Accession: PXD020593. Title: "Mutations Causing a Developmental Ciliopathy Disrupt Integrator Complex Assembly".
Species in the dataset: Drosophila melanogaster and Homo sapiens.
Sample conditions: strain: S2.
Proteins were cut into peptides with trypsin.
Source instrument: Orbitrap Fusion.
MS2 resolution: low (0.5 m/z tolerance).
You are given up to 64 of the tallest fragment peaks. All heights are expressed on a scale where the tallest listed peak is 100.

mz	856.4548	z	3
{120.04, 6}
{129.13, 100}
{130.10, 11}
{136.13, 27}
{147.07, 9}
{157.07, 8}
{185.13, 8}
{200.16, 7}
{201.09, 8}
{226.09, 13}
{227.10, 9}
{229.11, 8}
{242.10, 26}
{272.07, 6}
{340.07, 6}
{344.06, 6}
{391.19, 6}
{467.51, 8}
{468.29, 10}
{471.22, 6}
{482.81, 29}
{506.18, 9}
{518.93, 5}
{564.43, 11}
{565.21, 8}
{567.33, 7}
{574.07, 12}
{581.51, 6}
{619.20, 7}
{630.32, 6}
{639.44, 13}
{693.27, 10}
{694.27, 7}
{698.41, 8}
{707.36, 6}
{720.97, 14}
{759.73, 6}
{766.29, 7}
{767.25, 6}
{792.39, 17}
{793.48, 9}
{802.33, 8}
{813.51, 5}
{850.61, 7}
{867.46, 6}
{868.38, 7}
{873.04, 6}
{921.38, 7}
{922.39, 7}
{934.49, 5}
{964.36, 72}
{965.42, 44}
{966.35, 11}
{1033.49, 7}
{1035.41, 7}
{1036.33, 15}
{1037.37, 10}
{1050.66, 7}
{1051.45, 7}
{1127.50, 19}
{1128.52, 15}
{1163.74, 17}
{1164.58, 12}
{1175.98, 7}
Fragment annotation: 120.04 -> immonium F | 129.13 -> y1-H2O | 136.13 -> immonium Y | 147.07 -> y1 | 242.10 -> b2 | 391.19 -> y3 | 468.29 -> b8^2 | 482.81 -> y8^2 | 506.18 -> y4 | 564.43 -> y9^2 or b5 | 619.20 -> y5 | 630.32 -> b11-H2O^2 | 639.44 -> b11^2 | 693.27 -> b6 | 720.97 -> b12^2 | 766.29 -> y6 | 802.33 -> b13^2 | 867.46 -> y7 | 934.49 -> b8 | 964.36 -> y8 | 965.42 -> y8 13C | 1033.49 -> b9 | 1051.45 -> y17^2 | 1127.50 -> y9 | 1128.52 -> y9 13C | 1163.74 -> y19^2
First choice: LKPKPEIQVEDYYPTFLDMLK
Estimated confidence: very high
Elemental formula: C121H187N25O34S | Theoretical neutral mass: 2566.3393 Da | Precursor mass error: +1.3 ppm | Bond coverage: 14 of 20 | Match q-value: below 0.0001 | Order not shown by the fragments: L1-K2, P3-K4, P5-E6, I7-Q8, E10-D11, M19-L20